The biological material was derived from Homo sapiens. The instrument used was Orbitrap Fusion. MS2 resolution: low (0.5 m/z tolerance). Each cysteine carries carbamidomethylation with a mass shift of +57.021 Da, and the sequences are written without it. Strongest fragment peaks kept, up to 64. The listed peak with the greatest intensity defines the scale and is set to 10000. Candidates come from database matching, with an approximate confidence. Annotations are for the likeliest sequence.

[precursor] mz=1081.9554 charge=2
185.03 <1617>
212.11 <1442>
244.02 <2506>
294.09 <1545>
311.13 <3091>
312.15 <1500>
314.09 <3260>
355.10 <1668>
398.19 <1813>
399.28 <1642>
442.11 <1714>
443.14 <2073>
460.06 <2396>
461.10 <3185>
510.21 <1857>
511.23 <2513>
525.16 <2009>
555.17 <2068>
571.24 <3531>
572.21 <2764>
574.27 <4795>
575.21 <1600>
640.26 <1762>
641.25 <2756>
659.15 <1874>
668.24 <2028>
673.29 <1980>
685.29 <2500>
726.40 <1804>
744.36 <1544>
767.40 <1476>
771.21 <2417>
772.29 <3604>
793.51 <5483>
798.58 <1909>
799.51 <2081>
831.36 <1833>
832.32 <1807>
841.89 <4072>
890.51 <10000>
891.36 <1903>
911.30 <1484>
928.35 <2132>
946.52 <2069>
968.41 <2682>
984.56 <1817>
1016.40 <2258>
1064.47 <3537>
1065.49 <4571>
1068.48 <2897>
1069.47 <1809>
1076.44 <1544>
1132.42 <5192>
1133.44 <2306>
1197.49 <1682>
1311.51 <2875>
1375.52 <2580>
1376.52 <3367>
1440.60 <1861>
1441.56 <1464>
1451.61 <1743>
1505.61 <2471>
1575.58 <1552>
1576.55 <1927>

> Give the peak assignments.
y10 at 1132.42 | y4 at 574.27 | y2 at 314.09 | y3 at 461.10 | b6-H2O at 641.25 | y12 at 1375.52 | b7-NH3 at 771.21 | b4 at 460.06 | y10 isotope at 1133.44 | y8-H2O at 928.35 | y3-H2O or b4-NH3 at 443.14 | y8 at 946.52 | y5 at 673.29 | b6 at 659.15 | y7 at 831.36 | y6-H2O at 726.40 | b4-H2O at 442.11 | y1 at 185.03 | y4 isotope at 575.21 | y14 at 1575.58 | y6 at 744.36

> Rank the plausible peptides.
SEQDQAENEGEDSAVLM[+15.9949]ER[+10.0083]
Confidence: 0.99

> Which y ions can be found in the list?
y1, y2, y3, y4, y5, y6, y7, y8, y10, y12 and y14.

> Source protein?
Eukaryotic translation initiation factor 3 subunit C-like protein (EIF3CL, B5ME19), residues 533 to 551 (other genes whose proteins hold it: 1).

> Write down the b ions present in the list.
b4 and b6.

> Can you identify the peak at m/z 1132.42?
At m/z 1132.42: y10, corresponding to the last 10 residues (GEDSAVLMER), charge 1+.